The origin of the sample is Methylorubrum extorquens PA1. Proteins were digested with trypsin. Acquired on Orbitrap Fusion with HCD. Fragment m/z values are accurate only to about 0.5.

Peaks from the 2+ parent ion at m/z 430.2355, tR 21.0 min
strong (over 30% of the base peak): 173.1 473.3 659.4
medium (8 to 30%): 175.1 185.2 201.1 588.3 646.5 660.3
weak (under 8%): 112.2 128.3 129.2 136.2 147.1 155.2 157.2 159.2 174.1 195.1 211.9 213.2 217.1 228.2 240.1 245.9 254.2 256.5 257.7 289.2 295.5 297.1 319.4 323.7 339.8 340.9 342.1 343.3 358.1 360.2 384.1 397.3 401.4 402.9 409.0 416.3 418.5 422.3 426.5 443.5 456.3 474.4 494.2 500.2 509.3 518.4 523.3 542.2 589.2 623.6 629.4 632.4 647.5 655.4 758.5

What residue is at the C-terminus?
That is arginine (R).

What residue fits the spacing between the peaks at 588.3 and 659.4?
A difference of 71.1 is observed; it matches alanine (A), residue mass 71.0.

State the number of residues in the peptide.
8 residues long.

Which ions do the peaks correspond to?
y1 +R = 175.1 | y3 +NA = 360.2 | y4 +L = 473.3 | y5 +D = 588.3 | y6 +A = 659.4 | y7 +V = 758.5 | b2 +TV = 201.1 | b5 +ADL = 500.2 | y2-H2O = 228.2 | y4-NH3 = 456.3 | b3-H2O = 254.2 | a2 = 173.1 | y4 M+1 = 474.4 | y5 M+1 = 589.2 | y6 M+1 = 660.3

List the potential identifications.
- TVADLNAR 99%